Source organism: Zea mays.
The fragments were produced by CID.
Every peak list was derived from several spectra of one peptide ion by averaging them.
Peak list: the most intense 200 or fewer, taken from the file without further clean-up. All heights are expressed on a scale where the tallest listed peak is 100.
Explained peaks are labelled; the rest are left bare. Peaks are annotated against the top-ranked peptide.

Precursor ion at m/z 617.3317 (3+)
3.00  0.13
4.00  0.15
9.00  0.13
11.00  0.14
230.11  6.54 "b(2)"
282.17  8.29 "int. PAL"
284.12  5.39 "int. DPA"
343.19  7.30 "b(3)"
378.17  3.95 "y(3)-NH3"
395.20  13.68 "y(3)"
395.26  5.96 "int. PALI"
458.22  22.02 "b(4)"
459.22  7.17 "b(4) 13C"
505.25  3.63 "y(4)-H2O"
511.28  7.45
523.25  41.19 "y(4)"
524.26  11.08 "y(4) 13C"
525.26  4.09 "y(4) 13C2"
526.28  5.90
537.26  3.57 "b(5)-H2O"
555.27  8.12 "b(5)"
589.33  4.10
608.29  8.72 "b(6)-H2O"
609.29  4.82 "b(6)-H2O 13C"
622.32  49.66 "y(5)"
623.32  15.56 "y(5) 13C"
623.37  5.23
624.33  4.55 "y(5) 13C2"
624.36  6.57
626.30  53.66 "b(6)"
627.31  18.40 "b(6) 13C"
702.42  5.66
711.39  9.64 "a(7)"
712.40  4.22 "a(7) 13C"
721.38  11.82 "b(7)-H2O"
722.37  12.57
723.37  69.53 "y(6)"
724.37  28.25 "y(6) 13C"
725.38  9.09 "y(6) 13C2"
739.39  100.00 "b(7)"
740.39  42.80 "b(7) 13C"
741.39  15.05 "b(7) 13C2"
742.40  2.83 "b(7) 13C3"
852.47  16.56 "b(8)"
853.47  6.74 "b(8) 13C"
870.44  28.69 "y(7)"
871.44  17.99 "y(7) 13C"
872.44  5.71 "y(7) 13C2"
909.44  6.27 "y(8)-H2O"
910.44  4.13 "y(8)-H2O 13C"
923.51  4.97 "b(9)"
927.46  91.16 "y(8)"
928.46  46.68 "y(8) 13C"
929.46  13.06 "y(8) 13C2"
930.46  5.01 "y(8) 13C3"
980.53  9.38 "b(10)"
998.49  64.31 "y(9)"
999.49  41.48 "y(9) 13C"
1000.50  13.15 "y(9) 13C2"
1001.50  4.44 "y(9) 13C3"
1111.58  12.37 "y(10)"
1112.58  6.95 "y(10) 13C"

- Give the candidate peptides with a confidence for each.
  {"TQLDPALIAGFTVQYGR": 0.99}